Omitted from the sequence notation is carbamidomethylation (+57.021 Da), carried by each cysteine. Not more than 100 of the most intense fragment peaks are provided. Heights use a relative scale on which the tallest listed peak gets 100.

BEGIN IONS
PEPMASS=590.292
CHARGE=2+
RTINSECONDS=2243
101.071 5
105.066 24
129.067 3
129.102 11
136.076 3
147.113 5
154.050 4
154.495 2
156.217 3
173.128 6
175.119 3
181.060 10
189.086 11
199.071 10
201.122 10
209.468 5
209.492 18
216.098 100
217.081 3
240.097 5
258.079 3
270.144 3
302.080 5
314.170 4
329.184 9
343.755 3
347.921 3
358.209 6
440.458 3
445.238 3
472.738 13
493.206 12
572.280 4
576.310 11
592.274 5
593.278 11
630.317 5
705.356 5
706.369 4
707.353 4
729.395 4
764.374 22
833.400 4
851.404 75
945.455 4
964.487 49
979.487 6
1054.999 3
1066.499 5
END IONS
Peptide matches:
1. SQISGMTQATR (prob. 0.99)
Modified residues: none | Elemental formula: C46H82N16O18S | Calculated monoisotopic mass: 1178.5714 Da | Bond coverage: 6 of 10 | Source protein: Flagellin (BSQ49_10770, A0A3Q8CEH5) | Stretches of unproven order: S1-Q2, T7-T10
Peak identities:
y1 +R: 175.12
y5: 576.31
y6 +M: 707.35
y7 +G: 764.37
y8 +S: 851.40
y9 +I: 964.49
b2 +SQ: 216.10
b3 +I: 329.18
y8-H2O: 833.40
b2-NH3: 199.07
immonium Q: 101.07
Likely also present: LSSYVNASPNK, charge 2, m/z 590.31; its peaks: y1 147.11, b2 201.12, y3 358.21, y4 445.24, y6 630.32, y9 979.49

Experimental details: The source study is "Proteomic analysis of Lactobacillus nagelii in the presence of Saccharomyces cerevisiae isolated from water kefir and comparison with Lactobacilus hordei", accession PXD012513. Sample details: organism: Liquorilactobacillus hordei; strain: TMW 1.1822; material: whole culture cells; treatment: none (single culture); time: 10 hour; medium: water kefir medium. Proteolysis was carried out with trypsin. Acquired on Q Exactive HF with HCD.